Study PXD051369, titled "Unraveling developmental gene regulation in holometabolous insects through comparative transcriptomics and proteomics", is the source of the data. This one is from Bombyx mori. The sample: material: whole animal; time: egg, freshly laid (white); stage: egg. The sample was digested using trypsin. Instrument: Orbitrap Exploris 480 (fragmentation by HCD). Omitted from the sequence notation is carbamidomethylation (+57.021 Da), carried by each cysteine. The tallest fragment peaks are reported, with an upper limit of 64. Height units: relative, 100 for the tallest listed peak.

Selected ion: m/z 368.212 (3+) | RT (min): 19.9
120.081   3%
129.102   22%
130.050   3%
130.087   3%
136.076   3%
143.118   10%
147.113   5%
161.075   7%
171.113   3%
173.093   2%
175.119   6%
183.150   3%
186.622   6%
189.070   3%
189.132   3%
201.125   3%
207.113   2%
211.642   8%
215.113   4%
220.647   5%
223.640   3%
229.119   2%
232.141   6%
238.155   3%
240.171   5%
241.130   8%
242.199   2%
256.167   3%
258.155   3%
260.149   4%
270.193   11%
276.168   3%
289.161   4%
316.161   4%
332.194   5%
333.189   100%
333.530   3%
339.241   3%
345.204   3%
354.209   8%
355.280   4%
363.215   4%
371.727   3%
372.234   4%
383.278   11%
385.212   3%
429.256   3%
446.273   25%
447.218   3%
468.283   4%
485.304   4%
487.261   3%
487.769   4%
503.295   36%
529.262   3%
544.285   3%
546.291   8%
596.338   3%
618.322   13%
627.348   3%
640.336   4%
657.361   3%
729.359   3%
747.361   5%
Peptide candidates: unassigned